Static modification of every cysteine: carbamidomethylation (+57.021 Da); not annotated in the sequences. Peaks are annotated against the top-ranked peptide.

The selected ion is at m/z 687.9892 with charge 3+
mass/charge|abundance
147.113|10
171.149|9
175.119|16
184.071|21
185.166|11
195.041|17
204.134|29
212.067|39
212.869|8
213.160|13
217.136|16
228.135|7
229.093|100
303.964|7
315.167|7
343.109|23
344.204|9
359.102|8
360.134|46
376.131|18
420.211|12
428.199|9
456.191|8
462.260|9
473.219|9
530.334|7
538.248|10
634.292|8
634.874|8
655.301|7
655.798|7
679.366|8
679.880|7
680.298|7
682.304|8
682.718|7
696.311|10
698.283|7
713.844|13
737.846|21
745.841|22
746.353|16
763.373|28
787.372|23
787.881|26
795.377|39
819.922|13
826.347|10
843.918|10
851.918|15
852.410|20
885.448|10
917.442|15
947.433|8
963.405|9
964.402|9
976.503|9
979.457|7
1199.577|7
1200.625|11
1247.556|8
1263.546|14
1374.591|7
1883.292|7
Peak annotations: b2 (229.093), b3 (360.134), y14++ (795.377), b2-NH3 (212.067), y2 (204.134), y14-CH4SO++ (763.373), b3-NH3 (343.109), y13++ (745.841), y16++ (917.442), y15++ (851.918), y11 (1263.546), y13-CH4SO++ (713.844), y15-CH4SO++ (819.922), internal IV (213.160), y4 (420.211), internal IV-CO (185.166), y1 (147.113), y7 (826.347), y12++ (696.311), y8 iso1 (964.402), y8 (963.405), b4 (473.219), internal MIV (344.204), b4-NH3 (456.191), y6-CH4SO (634.292), internal VQ (228.135), y12-NH3 (1374.591), y6 (698.283), y3-H2O (315.167)
Putative peptide: NNMIVVQGDKHQM(ox)MSEGK
Chance of being right: 0.55
Other contenders: NNMIVVQGDKHQMM(ox)SEGK (0.45)
The peaks do not settle the modification site.
Species: Mus musculus; Precursor neutral mass: 2060.946 Da

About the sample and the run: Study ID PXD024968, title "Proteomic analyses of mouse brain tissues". Biological source: Mus musculus. The protein sample was treated with trypsin for digestion. Spectra from Q Exactive HF, fragmentation method HCD.